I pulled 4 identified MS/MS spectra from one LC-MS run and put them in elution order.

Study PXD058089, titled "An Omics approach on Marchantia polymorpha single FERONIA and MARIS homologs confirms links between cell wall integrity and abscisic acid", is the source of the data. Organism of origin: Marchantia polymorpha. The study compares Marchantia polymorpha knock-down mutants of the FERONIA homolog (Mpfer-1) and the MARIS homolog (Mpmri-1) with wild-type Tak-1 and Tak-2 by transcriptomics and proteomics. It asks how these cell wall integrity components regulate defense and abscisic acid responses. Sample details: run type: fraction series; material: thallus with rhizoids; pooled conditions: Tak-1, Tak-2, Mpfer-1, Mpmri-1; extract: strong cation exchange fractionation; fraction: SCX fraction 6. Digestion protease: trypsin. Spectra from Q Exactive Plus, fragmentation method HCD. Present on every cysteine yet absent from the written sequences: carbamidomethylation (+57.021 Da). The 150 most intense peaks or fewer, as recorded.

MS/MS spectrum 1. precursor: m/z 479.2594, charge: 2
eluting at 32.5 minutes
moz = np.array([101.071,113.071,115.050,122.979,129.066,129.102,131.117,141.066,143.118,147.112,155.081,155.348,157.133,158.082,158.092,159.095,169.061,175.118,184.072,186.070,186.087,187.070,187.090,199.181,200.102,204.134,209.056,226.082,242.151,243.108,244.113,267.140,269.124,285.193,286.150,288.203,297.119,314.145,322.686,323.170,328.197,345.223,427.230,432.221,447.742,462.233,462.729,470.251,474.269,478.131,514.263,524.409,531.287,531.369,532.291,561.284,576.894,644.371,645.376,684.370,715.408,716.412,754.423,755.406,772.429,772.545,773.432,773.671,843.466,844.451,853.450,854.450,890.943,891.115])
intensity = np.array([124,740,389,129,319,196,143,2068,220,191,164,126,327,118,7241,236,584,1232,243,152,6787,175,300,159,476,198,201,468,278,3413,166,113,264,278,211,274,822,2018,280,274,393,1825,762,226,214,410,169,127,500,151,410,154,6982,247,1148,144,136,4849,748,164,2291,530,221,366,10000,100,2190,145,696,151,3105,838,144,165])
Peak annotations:
175.118  y1 +R
288.203  y2 +I
345.223  y3 +G
474.269  y4 +E
531.287  y5 +G
644.371  y6 +I
322.686  y6++
715.408  y7 +A
772.429  y8 +G
843.466  y9 +A
186.087  b2 +NA
243.108  b3 +G
314.145  b4 +A
427.230  b5 +I
328.197  y3-NH3
514.263  y5-NH3
754.423  y8-H2O
755.406  y8-NH3
169.061  b2-NH3
226.082  b3-NH3
297.119  b4-NH3
158.092  a2
286.150  a4
470.251  precursor-H2O++
101.071  internal-AG-CO
129.066  internal-AG
187.070  internal-GE
200.102  internal-AGA
242.151  internal-GAI
159.095  a2 isotope
187.090  b2 isotope
244.113  b3 isotope
532.291  y5 isotope
645.376  y6 isotope
716.412  y7 isotope
773.432  y8 isotope
Candidate: NAGAIGEGIR, almost certain
From protein: Uncharacterized protein (AXG93_2278s1080, A0A176WG27)

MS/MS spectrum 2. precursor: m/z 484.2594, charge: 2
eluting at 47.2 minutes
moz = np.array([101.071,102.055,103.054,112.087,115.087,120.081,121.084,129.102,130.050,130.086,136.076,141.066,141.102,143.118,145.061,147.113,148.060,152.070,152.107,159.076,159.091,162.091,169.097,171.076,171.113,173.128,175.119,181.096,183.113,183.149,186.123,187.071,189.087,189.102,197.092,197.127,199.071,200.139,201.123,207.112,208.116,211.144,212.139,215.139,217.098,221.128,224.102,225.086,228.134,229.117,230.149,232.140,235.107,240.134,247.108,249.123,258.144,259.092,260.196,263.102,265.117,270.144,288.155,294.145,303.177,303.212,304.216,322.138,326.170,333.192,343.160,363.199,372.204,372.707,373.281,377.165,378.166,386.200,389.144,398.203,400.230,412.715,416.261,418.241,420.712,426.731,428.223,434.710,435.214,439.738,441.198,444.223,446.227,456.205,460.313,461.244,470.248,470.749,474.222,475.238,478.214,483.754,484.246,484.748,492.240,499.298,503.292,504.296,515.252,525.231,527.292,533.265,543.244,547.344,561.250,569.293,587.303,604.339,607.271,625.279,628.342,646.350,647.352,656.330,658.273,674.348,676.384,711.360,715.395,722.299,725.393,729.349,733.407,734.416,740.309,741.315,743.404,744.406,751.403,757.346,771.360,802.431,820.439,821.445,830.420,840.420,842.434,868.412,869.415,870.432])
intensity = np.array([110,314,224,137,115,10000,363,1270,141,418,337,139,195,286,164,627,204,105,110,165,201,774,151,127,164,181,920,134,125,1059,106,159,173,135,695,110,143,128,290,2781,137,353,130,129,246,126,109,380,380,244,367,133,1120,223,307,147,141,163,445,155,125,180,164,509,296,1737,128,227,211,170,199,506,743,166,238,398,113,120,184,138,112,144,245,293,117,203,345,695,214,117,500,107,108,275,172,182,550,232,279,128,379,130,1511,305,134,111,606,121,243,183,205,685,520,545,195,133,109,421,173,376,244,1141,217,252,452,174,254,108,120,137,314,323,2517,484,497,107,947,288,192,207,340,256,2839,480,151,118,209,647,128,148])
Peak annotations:
147.113  y1 +K
260.196  y2 +I
373.281  y3 +L
460.313  y4 +S
547.344  y5 +S
676.384  y6 +E
733.407  y7 +G
820.439  y8 +S
235.107  b2 +FS
129.102  y1-H2O
130.086  y1-NH3
715.395  y7-H2O
802.431  y8-H2O
217.098  b2-H2O
207.112  a2
145.061  internal-SG
159.076  internal-GE-CO
173.128  internal-SL-CO
183.113  internal-SL-H2O
187.071  internal-GE
201.123  internal-SL
270.144  internal-SSL-H2O
288.155  internal-SSL
102.055  imm. E
120.081  imm. F
121.084  imm. F isotope
208.116  a2 isotope
734.416  y7 isotope
821.445  y8 isotope
Candidate: FSGESSLIK, almost certain

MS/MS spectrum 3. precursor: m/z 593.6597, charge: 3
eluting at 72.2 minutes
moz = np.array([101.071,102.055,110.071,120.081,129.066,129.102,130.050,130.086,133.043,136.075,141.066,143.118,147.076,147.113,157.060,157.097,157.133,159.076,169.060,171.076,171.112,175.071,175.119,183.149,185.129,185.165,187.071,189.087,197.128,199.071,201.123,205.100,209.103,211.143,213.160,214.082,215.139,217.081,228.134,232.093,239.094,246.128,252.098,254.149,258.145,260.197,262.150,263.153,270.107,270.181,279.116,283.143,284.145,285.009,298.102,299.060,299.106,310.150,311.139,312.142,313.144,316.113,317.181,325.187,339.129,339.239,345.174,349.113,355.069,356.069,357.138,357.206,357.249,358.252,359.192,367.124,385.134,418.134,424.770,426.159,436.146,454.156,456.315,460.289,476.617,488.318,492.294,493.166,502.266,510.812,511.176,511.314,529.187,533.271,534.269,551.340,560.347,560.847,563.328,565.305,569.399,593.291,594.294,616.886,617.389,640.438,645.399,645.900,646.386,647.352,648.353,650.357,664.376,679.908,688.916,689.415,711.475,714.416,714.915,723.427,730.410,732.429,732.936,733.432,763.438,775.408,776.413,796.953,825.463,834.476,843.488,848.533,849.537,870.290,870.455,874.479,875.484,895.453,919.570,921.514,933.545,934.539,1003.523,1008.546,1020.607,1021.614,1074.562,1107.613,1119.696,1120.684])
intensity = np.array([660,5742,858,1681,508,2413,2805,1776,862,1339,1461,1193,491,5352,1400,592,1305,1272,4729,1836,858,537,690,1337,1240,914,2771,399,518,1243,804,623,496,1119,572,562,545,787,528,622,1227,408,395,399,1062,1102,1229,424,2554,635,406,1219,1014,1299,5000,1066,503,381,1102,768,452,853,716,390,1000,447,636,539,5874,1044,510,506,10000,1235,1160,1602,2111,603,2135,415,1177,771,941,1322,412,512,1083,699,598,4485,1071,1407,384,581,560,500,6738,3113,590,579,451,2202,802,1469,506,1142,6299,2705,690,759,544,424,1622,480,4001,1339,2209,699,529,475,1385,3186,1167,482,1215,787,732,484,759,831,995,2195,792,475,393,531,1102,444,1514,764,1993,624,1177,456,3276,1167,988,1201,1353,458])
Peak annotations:
147.113  y1 +K
260.197  y2 +L
357.249  y3 +P
456.315  y4 +V
569.399  y5 +L
640.438  y6 +A
711.475  y7 +A
848.533  y8 +H
424.770  y8++
919.570  y9 +A
460.289  y9++
510.812  y10++ +T
1119.696  y11 +V
560.347  y11++
616.886  y12++ +I
645.399  y13++ +G
688.916  y14++ +S
732.429  y15++ +S
796.953  y16++ +E
825.463  y17++ +G
187.071  b2 +EG
316.113  b3 +E
129.102  y1-H2O
130.086  y1-NH3
339.239  y3-H2O
551.340  y11-H2O++
679.908  y14-H2O++
723.427  y15-H2O++
169.060  b2-H2O
298.102  b3-H2O
385.134  b4-H2O
529.187  b6-H2O
102.055  a1
159.076  a2
143.118  internal-GI-CO
147.076  internal-SS-CO
157.060  internal-SS-H2O
157.133  internal-AL-CO
171.112  internal-GI
175.071  internal-SS
183.149  internal-PL-CO
185.129  internal-AL
185.165  internal-IV-CO
189.087  internal-ES-CO
197.128  internal-VP
199.071  internal-ES-H2O
201.123  internal-VT
209.103  internal-AH
211.143  internal-PL
213.160  internal-IV
214.082  internal-SSG-H2O
217.081  internal-ES
232.093  internal-SSG
258.145  internal-SGI
270.181  internal-GIV
310.150  internal-TAH
345.174  internal-SSGI
110.071  imm. H
299.106  b3-H2O isotope
358.252  y3 isotope
511.314  y10++ isotope
560.847  y11++ isotope
617.389  y12++ isotope
645.900  y13++ isotope
689.415  y14++ isotope
732.936  y15++ isotope
733.432  y15++ 2nd isotope
849.537  y8 isotope
Candidate: EGESSGIVTAHAALVPLK, almost certain
From protein: glutamate--tRNA ligase (AXG93_1923s1220, A0A176VFJ1)

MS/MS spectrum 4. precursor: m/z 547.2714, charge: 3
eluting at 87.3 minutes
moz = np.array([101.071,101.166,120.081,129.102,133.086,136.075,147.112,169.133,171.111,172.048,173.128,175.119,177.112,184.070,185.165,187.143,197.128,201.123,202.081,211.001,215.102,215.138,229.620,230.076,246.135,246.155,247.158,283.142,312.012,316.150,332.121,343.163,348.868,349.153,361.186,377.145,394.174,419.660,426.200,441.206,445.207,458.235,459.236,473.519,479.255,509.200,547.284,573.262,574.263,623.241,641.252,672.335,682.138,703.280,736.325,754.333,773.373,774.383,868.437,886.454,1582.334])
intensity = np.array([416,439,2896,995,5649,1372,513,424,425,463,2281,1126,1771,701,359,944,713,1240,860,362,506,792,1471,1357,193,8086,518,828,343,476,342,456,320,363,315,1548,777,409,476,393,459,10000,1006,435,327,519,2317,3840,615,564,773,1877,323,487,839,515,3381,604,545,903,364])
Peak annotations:
175.119  y1 +R
246.155  y2 +A
361.186  y3 +D
458.235  y4 +P
229.620  y4++
573.262  y5 +D
672.335  y6 +V
773.373  y7 +T
886.454  y8 +L
230.076  b2 +ND
377.145  b3 +F
641.252  b5 +YT
754.333  b6 +L
441.206  y4-NH3
868.437  y8-H2O
623.241  b5-H2O
736.325  b6-H2O
202.081  a2
349.153  a3
173.128  internal-TV-CO
187.143  internal-TL-CO
197.128  internal-TL-H2O
201.123  internal-TV
215.102  internal-VD
215.138  internal-TL
316.150  internal-TVD
120.081  imm. F
136.075  imm. Y
247.158  y2 isotope
459.236  y4 isotope
574.263  y5 isotope
774.383  y7 isotope
Candidate: NDFYTLLTVDPDAR, almost certain